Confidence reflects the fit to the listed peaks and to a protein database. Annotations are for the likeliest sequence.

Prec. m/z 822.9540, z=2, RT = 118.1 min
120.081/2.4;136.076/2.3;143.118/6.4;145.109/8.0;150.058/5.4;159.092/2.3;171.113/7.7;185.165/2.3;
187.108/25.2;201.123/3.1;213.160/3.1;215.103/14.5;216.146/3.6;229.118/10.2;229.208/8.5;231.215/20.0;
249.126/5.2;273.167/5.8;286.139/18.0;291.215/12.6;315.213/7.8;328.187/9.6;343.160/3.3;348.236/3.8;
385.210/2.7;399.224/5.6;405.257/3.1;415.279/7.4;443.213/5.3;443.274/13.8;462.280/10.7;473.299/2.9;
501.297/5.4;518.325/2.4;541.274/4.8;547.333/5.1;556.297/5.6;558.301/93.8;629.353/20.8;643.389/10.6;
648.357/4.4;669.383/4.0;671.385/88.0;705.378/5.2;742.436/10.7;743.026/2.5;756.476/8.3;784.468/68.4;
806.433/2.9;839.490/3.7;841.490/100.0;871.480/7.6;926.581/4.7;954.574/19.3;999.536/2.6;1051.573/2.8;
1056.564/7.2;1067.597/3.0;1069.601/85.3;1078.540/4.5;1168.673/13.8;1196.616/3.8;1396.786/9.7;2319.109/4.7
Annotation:
143.118 → int GL-CO
145.109 → whole tag
150.058 → y1
171.113 → int GL
185.165 → int VL-CO
187.108 → int DV-CO
201.123 → int LD-CO
213.160 → int VL
215.103 → int DV
229.118 → int LD
249.126 → y2
273.167 → b1
286.139 → int GLD
328.187 → int IDV
385.210 → int GIDV
399.224 → int GLDL
415.279 → a3
443.213 → int DVLD
443.274 → b3
541.274 → b4-NH3
558.301 → b4
643.389 → a5
671.385 → b5
756.476 → a6
784.468 → b6
841.490 → b7
926.581 → a8
954.574 → b8
1069.601 → b9
1168.673 → b10
1396.786 → b12
Peptide: [+144.1021]-QGLDLLGIDVLDVM
Reliability: almost certain
Molecular formula: C70[13C]3H125N16[15N]O23S
Theoretical neutral mass: 1643.8926 Da
Error: +0.5 ppm
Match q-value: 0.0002
Protein: Arginine--tRNA ligase (argS, Q5F835)
Location: 559-572
Organism: Neisseria gonorrhoeae
Measured neutral mass: 1643.893 Da
Apparently also in the isolation window: [+144.1021]-AVWQLEQGASVAGTNTGWGNK[+144.1021] [z=3] - y1 291.215, b2 315.213, y2 405.257, y3 462.280, b3 501.297, b4 629.353, y4 648.357, y5 705.378, b5 742.436, y6 806.433, b6 871.480, b7 999.536, b8 1056.564, y9 1078.540

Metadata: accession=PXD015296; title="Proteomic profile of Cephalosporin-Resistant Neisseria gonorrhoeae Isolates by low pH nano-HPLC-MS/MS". Species: Neisseria gonorrhoeae. Sample conditions: material: cells; medium: GC agar; time: 20 h growth; extract: whole-cell lysate, tryptic peptides; itraq channels: reference strain ATCC 49226 (114) and three cephalosporin-resistant clinical isolates (115, 116, 117). Proteolytic enzyme: trypsin. Note that the instrument was Q Exactive.